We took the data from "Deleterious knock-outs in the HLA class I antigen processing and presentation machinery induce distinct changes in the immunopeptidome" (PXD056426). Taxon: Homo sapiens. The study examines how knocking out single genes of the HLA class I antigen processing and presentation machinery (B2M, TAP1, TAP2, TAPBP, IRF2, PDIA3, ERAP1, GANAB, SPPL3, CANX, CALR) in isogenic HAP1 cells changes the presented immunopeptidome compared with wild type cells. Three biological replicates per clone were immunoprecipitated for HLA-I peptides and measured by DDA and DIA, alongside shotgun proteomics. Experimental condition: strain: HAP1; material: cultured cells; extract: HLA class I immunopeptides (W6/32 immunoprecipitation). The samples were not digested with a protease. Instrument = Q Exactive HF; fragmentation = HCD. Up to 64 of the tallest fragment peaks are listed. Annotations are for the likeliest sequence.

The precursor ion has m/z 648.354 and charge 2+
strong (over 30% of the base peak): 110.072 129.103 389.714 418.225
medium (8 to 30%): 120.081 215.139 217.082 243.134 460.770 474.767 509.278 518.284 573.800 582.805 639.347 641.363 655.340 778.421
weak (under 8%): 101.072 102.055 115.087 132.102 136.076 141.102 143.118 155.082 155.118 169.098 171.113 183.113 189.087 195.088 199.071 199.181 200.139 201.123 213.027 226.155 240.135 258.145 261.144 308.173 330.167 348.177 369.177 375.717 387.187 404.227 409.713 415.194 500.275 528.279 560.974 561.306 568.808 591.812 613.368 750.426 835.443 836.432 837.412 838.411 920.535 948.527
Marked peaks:
ion	m/z
y1 +L	132.102
y2 +E	261.144
y3 +S	348.177
y5 +GI	518.284
y6 +H	655.340
b3 +REE	415.194
b4 +L	528.279
b5 +L	641.363
b6 +H	778.421
b6(2+)	389.714
b7 +G	835.443
b7(2+)	418.225
b8 +I	948.527
b8(2+)	474.767
b10(2+) +SE	582.805
y2-H2O	243.134
y3-H2O	330.167
y5-H2O	500.275
b7-NH3(2+)	409.713
b9-H2O(2+)	509.278
b10-H2O(2+)	573.800
a5	613.368
a6	750.426
a8	920.535
precursor-H2O(2+)	639.347
internal GI-CO	143.118
internal GI	171.113
internal IS-H2O	183.113
internal SE-CO	189.087
internal HG	195.088
internal SE-H2O	199.071
internal IS	201.123
internal SE	217.082
internal GIS-H2O	240.135
internal GIS	258.145
internal LHG	308.173
internal GISE	387.187
immonium E	102.055
immonium H	110.072
Match: REELLHGISEL
ID confidence: 99%
Modifications: none
Elemental formula: C56H94N16O19
Calculated mass: 1294.6881 Da
Backbone bonds with an ion: 8 of 10
From protein: TRPM8 channel-associated factor 1 (TCAF1, Q9Y4C2)
Residues: 216-226
Species: Homo sapiens
Observed mass: 1294.693 Da